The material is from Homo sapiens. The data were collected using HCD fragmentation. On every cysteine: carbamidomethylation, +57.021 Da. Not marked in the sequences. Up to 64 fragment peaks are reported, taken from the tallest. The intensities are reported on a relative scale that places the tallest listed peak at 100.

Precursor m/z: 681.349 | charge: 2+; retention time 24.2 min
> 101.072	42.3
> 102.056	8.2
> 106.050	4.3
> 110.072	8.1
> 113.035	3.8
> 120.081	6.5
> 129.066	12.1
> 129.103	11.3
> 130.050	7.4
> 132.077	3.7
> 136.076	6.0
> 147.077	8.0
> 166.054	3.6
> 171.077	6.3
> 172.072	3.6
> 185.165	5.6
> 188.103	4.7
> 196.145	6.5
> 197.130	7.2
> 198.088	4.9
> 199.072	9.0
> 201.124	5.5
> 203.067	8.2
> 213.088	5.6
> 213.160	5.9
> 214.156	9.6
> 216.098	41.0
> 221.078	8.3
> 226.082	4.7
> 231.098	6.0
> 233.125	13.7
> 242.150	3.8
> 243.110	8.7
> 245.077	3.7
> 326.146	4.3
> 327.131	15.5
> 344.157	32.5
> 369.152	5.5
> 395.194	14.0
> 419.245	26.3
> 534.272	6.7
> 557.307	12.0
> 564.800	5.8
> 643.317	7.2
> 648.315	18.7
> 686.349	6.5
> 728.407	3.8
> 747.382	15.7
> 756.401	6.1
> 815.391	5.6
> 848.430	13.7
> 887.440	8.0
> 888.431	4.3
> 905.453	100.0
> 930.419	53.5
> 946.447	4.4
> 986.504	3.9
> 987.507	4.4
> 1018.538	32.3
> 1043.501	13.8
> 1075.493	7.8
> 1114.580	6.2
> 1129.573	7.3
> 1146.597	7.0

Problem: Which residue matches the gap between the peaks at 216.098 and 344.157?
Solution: The peaks are 128.059 apart, matching glutamine (Q) with residue mass 128.059.

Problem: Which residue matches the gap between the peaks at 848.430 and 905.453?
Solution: The gap equals 57.023 and corresponds to glycine (G), which has a residue mass of 57.021.

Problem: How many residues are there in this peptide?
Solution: The peptide has 12 residues.

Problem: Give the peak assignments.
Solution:
ion	m/z
y3	419.245
y4	534.272
y5	648.315
y6	747.382
y7	848.430
y8	905.453
y9	1018.538
y10	1146.597
b2	216.098
b3	344.157
y8-H2O	887.440
y8-NH3	888.431
y10-NH3	1129.573
y10-H2O^2	564.800
b2-H2O	198.088
b2-NH3	199.072
b3-H2O	326.146
b3-NH3	327.131
a2	188.103
internal-TV	201.124
internal-QI-CO	214.156
internal-QI	242.150
internal-NQ	243.110
Q immonium	101.072

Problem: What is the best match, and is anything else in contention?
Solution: {"TNQIGTVNDRLM": "99%"}

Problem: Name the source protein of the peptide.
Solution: IST1 homolog (IST1, P53990), residues 138 to 149.

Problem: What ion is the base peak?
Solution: The peak at m/z 905.453 is y8: the last 8 residues (GTVNDRLM), charge 1+.

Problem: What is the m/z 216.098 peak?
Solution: The peak at m/z 216.098 is assigned to b2, which represents the first 2 residues (TN), charge 1+.

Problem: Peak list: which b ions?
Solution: b2 and b3.